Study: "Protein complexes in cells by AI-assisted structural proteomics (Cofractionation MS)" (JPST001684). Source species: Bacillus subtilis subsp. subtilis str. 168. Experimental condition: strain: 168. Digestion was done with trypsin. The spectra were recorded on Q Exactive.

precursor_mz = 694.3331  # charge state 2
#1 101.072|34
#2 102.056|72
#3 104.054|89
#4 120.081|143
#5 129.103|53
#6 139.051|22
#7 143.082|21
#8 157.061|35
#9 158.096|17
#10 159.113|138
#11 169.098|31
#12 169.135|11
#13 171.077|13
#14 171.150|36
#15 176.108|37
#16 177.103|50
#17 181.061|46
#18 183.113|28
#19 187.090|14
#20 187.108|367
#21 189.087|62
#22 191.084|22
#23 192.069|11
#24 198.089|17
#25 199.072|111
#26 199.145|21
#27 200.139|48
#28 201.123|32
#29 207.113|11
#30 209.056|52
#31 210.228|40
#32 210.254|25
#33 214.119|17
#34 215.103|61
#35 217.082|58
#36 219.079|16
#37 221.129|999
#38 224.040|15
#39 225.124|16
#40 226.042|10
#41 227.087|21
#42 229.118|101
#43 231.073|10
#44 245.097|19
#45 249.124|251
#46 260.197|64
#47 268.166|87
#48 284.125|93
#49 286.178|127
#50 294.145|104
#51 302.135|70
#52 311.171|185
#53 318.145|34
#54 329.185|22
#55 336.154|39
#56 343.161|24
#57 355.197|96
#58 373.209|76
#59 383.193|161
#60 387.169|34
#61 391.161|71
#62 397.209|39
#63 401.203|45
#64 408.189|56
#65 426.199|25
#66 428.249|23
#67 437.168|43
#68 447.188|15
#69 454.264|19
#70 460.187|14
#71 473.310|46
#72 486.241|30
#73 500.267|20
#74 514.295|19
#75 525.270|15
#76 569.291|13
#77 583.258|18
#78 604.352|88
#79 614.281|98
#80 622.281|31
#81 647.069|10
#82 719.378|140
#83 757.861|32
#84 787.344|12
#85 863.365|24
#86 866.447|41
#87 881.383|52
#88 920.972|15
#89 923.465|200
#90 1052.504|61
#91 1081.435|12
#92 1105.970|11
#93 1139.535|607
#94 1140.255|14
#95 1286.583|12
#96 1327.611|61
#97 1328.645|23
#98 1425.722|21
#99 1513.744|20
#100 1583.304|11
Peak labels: {"260.197": "y2 +IK", "473.310": "y4 +NV", "604.352": "y5 +M", "719.378": "y6 +N(deam)", "866.447": "y7 +F", "923.465": "y8 +G", "1052.504": "y9 +E", "1139.535": "y10 +S", "1286.583": "y11 +F", "249.124": "b2 +TF", "336.154": "b3 +S", "129.103": "y1-H2O", "318.145": "b3-H2O", "447.188": "b4-H2O", "221.129": "a2", "189.087": "SE-CO internal", "199.072": "SE-H2O internal", "214.119": "NV internal", "217.082": "SE internal", "460.187": "N(deam)MNV internal", "102.056": "immonium E", "104.054": "immonium M", "120.081": "immonium F"}
Potential peptides: {"TFSEGFN(deam)MNVIK": "firm"}
Modified residues: deamidation on N7
Chemical formula: C62H94N14O20S
Monoisotopic mass: 1386.6490 Da
Explained intensity: 48%
Backbone bonds with an ion: 9 of 11
From protein: GMP synthase [glutamine-hydrolyzing] (guaA, P29727)
Species: Bacillus subtilis
Order not shown by the fragments: N9-V10, I11-K12